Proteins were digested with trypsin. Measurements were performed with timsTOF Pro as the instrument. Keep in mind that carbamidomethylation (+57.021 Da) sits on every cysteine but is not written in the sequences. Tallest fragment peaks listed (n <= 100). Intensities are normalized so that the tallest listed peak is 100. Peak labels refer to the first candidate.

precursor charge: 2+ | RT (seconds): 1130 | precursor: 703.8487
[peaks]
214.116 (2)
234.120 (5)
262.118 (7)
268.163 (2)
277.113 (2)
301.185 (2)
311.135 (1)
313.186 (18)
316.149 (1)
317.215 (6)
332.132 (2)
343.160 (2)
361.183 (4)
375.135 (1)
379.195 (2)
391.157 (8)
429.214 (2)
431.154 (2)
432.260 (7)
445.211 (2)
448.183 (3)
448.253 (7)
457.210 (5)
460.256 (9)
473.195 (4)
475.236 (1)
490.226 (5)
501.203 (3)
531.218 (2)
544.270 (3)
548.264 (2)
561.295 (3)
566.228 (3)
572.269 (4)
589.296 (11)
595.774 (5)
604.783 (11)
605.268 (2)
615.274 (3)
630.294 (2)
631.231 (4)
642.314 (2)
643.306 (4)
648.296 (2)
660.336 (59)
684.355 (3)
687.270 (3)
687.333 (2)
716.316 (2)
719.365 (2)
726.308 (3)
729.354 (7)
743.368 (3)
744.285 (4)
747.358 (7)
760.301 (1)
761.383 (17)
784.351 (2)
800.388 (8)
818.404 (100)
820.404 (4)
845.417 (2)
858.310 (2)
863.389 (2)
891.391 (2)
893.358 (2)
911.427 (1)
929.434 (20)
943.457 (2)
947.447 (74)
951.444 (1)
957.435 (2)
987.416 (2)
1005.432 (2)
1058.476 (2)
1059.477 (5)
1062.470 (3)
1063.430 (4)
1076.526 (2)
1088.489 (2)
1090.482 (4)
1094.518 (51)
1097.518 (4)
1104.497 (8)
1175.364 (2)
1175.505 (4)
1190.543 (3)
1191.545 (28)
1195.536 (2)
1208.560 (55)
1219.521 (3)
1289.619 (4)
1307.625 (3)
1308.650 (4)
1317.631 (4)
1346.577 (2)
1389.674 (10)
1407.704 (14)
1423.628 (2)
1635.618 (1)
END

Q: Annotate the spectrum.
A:
mz,ion
214.116,internal VN
262.118,internal NF
313.186,b3
317.215,y3
361.183,internal VNF
391.157,internal NFE
432.260,a4
448.183,internal NFEG
448.253,y4
457.210,internal PDMI
460.256,b4
490.226,internal VNFE
572.269,b5-NH3
589.296,b5
595.774,y11-H2O^2
604.783,y11^2
643.306,y6-NH3
660.336,y6
719.365,a7
729.354,b7-H2O
743.368,y7-H2O
747.358,b7
761.383,y7
800.388,y8-H2O
818.404,y8
929.434,y9-H2O
947.447,y9
1090.482,b10
1094.518,y10
1190.543,y11-H2O
1208.560,y11
1289.619,y12-H2O
1307.625,y12

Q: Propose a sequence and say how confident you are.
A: VVNFEGTPDMIGK
Estimated confidence: almost certain, 99%

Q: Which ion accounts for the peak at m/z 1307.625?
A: Assignment for m/z 1307.625: y12, i.e. the last 12 residues (VNFEGTPDMIGK), charge 1+.

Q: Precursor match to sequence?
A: Theoretical m/z = 703.8529, thus error = -5.9 ppm.

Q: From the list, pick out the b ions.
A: b3, b4, b5, b7 and b10.